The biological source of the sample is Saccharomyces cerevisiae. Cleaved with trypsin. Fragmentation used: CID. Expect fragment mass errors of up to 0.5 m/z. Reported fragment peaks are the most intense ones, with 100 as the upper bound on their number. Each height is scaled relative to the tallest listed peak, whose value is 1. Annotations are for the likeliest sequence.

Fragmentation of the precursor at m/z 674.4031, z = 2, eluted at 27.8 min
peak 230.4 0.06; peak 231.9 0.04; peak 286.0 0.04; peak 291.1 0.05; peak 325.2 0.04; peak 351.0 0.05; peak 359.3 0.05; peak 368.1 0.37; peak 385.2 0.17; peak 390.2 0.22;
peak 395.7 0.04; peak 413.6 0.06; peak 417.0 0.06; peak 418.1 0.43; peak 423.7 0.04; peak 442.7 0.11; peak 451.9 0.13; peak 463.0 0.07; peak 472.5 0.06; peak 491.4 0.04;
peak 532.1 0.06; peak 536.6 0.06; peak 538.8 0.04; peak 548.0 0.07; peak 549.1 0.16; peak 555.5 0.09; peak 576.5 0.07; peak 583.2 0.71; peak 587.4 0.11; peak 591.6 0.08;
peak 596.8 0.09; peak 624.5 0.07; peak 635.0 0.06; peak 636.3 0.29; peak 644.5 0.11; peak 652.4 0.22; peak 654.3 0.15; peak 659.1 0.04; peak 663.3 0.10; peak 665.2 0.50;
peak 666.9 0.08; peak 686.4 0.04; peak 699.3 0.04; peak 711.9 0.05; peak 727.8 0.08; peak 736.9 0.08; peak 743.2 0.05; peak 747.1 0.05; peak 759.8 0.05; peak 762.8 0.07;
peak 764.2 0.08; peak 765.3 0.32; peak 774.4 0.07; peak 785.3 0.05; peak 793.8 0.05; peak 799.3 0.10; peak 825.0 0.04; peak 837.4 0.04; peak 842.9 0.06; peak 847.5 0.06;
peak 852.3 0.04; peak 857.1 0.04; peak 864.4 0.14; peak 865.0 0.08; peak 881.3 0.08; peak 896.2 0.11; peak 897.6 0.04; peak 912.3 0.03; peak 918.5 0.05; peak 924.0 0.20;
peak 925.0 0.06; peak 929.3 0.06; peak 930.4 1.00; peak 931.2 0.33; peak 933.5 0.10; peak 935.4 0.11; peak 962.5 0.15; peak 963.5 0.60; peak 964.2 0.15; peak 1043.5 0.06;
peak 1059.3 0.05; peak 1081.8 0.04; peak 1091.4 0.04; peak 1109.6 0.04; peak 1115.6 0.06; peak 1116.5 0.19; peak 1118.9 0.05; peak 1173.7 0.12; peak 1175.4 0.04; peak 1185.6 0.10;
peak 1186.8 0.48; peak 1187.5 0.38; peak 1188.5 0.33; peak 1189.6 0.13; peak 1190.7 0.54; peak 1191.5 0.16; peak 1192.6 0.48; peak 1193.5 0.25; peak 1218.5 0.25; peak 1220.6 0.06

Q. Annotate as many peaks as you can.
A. 385.2: y3+ +PLR, 583.2: y5+ +VV, 799.3: y7+ +SE, 930.4: y8+ +M, 418.1: b1+ +[+304.2054]-I, 549.1: b2+ +M, 636.3: b3+ +S, 765.3: b4+ +E, 864.4: b5+ +V, 963.5: b6+ +V, 1173.7: b8+ +PL, 368.1: y3-NH3+, 912.3: y8-H2O+, 390.2: a1+, 665.2: precursor-H2O++

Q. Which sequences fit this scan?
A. [+304.2054]-IMSEVVPLR - 99%